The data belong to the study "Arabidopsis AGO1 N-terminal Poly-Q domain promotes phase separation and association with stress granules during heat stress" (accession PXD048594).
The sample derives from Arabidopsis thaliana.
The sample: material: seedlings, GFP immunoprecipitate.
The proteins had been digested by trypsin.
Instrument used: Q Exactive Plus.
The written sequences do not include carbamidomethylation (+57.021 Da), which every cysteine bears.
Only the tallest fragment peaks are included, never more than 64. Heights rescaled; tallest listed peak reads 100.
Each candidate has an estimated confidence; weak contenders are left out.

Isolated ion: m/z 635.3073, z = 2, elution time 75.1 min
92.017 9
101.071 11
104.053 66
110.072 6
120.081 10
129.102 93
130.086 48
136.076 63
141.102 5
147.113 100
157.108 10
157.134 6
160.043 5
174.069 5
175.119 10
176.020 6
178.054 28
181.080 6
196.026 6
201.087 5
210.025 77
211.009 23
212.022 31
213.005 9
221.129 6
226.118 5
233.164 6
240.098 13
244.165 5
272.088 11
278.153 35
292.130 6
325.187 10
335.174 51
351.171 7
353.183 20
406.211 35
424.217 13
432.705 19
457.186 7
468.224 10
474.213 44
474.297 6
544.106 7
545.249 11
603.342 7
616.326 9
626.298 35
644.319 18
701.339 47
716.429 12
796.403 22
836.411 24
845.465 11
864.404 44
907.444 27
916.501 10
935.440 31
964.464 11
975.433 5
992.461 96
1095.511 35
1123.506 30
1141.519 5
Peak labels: y1+ = 147.113, y2+ = 278.153, y3+ = 335.174, y4+ = 406.211, y6+ = 626.298, y8+ = 796.403, b4+ = 474.213, b5+ = 545.249, b6+ = 644.319, b7+ = 701.339, b7++ = 351.171, b8+ = 864.404, b8++ = 432.705, b9+ = 935.440, b9++ = 468.224, b10+ = 992.461, b11+ = 1123.506, y1-H2O+ = 129.102, y1-NH3+ = 130.086, y10-H2O+ = 964.464, b4-NH3+ = 457.186, b10-NH3+ = 975.433, a6+ = 616.326, a8+ = 836.411, a9+ = 907.444, a11+ = 1095.511, GYA internal = 292.130, immonium M = 104.053, immonium Y = 136.076
Match: RMADAVGYAGMK (prob. 99%)
Mods: none | Chemical formula: C53H88N16O16S2 | Calculated mass: 1268.6006 Da | Bonds covered: 8 of 11 | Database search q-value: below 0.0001 | Species: Arabidopsis thaliana | Order taken from the database: R1-D4